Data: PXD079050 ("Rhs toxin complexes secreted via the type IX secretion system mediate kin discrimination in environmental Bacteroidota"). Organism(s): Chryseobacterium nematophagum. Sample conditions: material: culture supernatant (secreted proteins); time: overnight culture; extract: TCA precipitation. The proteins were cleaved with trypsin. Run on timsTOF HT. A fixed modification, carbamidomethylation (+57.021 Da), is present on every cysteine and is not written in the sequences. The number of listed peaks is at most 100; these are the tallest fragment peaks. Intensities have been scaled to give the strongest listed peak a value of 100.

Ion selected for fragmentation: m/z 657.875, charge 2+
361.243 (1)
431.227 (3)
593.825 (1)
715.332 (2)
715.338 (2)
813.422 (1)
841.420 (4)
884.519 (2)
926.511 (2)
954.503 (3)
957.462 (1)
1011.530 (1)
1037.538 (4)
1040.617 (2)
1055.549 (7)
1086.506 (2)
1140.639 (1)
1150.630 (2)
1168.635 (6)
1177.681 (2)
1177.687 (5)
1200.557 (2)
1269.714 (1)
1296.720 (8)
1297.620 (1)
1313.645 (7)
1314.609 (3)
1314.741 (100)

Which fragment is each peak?
361.243 (y3); 431.227 (b3); 813.422 (a7); 841.420 (b7); 884.519 (y8); 926.511 (a8); 954.503 (b8); 1037.538 (b9-H2O); 1040.617 (y9); 1055.549 (b9); 1140.639 (a10); 1150.630 (b10-H2O); 1168.635 (b10); 1177.681 (y10); 1314.741 (parent)

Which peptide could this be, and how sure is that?
HHRPGQQITLK
Conf.: 99%
Other contenders: none

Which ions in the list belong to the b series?
b3, b7, b8, b9 and b10.

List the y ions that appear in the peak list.
y3, y8, y9 and y10.